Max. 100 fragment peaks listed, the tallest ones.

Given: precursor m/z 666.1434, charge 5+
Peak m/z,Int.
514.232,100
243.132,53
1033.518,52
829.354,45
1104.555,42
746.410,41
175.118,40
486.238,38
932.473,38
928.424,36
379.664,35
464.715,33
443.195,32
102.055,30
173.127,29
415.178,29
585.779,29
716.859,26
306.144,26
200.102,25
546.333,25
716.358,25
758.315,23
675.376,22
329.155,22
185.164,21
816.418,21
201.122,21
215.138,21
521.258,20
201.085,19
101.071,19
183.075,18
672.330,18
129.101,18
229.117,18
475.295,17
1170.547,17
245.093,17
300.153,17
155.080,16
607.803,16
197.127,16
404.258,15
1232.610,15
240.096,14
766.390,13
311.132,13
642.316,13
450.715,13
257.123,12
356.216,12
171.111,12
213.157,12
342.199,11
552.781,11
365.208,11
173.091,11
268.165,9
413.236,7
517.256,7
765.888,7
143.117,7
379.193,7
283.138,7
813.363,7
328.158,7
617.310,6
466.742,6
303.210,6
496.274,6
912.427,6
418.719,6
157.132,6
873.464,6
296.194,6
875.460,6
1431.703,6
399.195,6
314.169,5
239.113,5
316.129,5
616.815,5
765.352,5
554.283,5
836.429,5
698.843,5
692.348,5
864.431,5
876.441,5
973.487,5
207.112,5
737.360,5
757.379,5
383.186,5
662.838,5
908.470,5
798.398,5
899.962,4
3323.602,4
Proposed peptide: RGDNAPM[+15.9949]AVIELVEALTVAQQATGEAEAATKR 99%
Mods: oxidation on M7
Monoisotopic mass: 3325.6936 Da
Precursor mass error: -3.9 ppm
Share of listed intensity explained: 87%
Backbone bonds with an ion: 26 of 31
From protein: Large ribosomal subunit protein bL17 (rplQ, O86775)
Protein's organism: Streptomyces coelicolor
Precursor neutral mass: 3325.681 Da
Residues whose order the peaks leave open: R1-D3, V13-E14, A15-L16, A19-Q20
Annotation: 101.071: immonium Q, 102.055: immonium E, 143.117: int AV-28, 155.080: int AT-18, 171.111: int AV, 173.091: int AT, 173.127: int TV-28, 175.118: y1, 183.075: int EA-18, 185.164: int VI-28, 197.127: int LT-18, 200.102: int AQ, 201.085: int EA, 201.122: int TV, 213.157: int VI, 215.138: int LT, 229.117: int VE, 243.132: int IE, 245.093: int PM[+15.9949], 257.123: int QQ, 283.138: int NAP, 300.153: int VEA, 303.210: y2, 306.144: b6^2+, 314.169: int EAL, 316.129: int APM[+15.9949], 328.158: int AQQ, 329.155: b3, 342.199: int VIE, 356.216: int IEL, 379.664: b7^2+, 399.195: int AQQA, 404.258: y3, 413.236: int AVIE, 415.178: b8^2+, 443.195: b4, 464.715: b9^2+, 466.742: y9^2+, 475.295: y4, 486.238: a5, 514.232: b5, 517.256: y10^2+, 521.258: b10^2+, 546.333: y5, 552.781: y11^2+, 585.779: b11^2+, 607.803: y12-18^2+, 616.815: y12^2+, 642.316: b12^2+, 672.330: y13-17^2+, 675.376: y6, 716.358: y14^2+, 716.859: y14^2+ iso1, 746.410: y7, 757.379: y15-17^2+, 758.315: b7, 765.888: y15^2+, 816.418: y16^2+, 829.354: b8, 864.431: b9-64, 875.460: y8, 899.962: y18-17^2+, 908.470: y18^2+, 928.424: b9, 932.473: y9, 1033.518: y10, 1104.555: y11, 1170.547: b11, 1232.610: y12, 1431.703: y14

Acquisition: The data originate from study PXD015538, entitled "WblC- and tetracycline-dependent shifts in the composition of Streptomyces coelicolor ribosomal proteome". organism=Streptomyces coelicolor A3(2). Recorded for this sample: strain: A3(2); material: 70S ribosome fraction; genotype: wild type; treatment: untreated. Enzyme used for proteolysis: trypsin. These are HCD spectra acquired on Q Exactive.